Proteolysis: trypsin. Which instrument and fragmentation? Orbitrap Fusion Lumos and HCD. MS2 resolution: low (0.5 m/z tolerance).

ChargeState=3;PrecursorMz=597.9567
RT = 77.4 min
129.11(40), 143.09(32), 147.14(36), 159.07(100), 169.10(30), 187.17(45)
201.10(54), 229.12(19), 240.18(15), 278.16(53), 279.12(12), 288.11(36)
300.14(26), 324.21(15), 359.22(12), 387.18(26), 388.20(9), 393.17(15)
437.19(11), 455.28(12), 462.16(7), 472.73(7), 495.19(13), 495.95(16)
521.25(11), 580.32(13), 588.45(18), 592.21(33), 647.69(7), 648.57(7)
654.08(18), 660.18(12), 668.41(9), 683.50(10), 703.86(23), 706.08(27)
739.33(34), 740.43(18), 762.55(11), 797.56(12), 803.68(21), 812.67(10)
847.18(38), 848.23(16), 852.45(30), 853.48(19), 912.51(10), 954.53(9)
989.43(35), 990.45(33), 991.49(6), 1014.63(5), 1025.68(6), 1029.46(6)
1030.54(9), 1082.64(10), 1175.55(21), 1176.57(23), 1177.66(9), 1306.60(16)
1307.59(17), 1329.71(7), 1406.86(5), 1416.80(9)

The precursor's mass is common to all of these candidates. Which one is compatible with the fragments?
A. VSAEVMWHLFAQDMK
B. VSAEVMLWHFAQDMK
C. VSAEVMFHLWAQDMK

The answer is VSAEVMWHLFAQDMK, option A.

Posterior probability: 0.99
Annotation:
y1-18: 129.11
y1: 147.14
imm W: 159.07
b2-18: 169.10
b2: 187.17
b3-18: 240.18
y2: 278.16
a4: 359.22
b4: 387.18
b4 isotope: 388.20
y3: 393.17
y8^2: 495.19
y4: 521.25
y9^2: 588.45
y10^2: 654.08
y6: 739.33
y6 isotope: 740.43
y13^2: 803.68
y14^2: 847.18
y7: 852.45
y7 isotope: 853.48
y8: 989.43
y9: 1175.55
y10: 1306.60